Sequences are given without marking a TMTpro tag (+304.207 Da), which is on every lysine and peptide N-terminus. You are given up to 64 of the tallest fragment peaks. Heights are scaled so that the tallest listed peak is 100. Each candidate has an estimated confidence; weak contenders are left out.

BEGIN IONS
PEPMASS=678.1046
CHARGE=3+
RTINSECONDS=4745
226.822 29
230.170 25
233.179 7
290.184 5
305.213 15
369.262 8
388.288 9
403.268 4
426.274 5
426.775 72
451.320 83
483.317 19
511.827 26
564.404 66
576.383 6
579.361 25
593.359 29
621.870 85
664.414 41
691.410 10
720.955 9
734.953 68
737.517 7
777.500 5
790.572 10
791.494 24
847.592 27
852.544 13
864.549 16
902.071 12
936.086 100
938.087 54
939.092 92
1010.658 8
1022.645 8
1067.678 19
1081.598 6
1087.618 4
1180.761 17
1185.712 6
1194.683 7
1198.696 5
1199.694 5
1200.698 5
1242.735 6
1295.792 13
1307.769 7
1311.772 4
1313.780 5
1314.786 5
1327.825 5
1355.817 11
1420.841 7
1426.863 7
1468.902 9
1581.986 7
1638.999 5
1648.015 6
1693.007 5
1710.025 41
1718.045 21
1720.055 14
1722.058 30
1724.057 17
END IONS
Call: KDLGYGLLLK
Reliability: confident
Chemical formula: C77[13C]21H165N15[15N]6O23; Calculated mass: 2031.2914 Da; Precursor error: +0.3 ppm; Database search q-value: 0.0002
Peaks accounted for: 305.213 (tag ion), 369.262 (b1^2), 426.775 (b2^2), 451.320 (y1), 483.317 (b3^2), 511.827 (b4^2), 564.404 (y2), 593.359 (b5^2), 621.870 (b6^2), 734.953 (b8^2), 737.517 (b1), 790.572 (y4), 791.494 (b9^2), 847.592 (y5), 852.544 (b2), 1010.658 (y6), 1022.645 (b4), 1067.678 (y7), 1180.761 (y8), 1185.712 (b5), 1242.735 (b6), 1295.792 (y9), 1327.825 (a7), 1355.817 (b7), 1468.902 (b8), 1581.986 (b9)

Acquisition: Digestion enzyme: trypsin. Mass spectrometer used: Orbitrap Fusion Lumos.